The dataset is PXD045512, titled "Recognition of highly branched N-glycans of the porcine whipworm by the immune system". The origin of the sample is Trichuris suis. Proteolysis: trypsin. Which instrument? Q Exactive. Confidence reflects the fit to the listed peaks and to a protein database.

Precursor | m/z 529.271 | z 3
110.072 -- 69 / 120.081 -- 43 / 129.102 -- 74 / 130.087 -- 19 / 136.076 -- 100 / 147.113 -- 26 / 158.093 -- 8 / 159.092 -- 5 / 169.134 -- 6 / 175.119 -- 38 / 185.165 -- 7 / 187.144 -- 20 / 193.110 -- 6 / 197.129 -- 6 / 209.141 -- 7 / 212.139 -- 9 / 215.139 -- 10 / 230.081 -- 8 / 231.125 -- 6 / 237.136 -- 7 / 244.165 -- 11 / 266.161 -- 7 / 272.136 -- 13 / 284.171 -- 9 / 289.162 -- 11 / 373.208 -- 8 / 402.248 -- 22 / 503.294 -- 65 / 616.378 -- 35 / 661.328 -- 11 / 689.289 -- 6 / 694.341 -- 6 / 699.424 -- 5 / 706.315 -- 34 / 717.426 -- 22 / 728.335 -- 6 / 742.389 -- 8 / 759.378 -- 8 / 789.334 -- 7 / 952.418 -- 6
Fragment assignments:
* 136.076 = imm. Y
* 503.294 = y4
* 175.119 = y1
* 616.378 = y5
* 706.315 = b6
* 402.248 = y3
* 717.426 = y6
* 187.144 = int(TL-CO)
* 272.136 = y2-NH3
* 289.162 = y2
* 215.139 = int(TL)
* 158.093 = y1-NH3
* 197.129 = int(TL-H2O)
* 952.418 = b8-H2O
* 689.289 = b6-NH3
Hits:
- KYQGNDYTLTINR [near certain, 99%]
Calculated monoisotopic mass: 1584.7896 Da; Intensity explained: 51%; Measured neutral mass: 1584.791 Da; Order taken from the database: K1-D6